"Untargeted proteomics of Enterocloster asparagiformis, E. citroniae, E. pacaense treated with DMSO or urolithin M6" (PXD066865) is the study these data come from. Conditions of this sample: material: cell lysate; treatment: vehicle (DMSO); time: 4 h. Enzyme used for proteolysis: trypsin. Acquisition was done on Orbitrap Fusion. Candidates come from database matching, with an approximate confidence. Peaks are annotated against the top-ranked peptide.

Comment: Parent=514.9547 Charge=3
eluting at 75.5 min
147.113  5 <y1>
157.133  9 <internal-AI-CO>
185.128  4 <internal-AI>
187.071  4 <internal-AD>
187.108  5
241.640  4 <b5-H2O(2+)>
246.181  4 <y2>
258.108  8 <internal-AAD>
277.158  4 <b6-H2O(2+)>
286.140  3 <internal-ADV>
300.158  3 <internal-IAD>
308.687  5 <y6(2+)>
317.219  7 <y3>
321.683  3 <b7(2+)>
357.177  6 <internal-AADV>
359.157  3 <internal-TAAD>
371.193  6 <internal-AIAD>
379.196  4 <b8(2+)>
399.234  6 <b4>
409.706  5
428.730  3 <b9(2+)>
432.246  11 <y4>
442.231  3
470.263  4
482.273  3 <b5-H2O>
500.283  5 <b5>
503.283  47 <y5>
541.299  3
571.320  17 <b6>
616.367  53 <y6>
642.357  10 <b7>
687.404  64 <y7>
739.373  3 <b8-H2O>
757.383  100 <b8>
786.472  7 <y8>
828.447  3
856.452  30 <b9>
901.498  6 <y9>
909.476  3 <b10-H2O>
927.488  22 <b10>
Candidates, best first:
* KGNVTAADVAIADAVK, probability 99%
Formula: C66H115N19O23
Monoisotopic mass: 1541.8413 Da
Mass error: +0.6 ppm
Explained intensity: 95%
Bonds covered: 12 of 15
Protein: Glucan-binding YG repeat protein (ABID13_002364, A0ABV2FXG7)
Protein positions: 502-517
Taxon: Enterocloster citroniae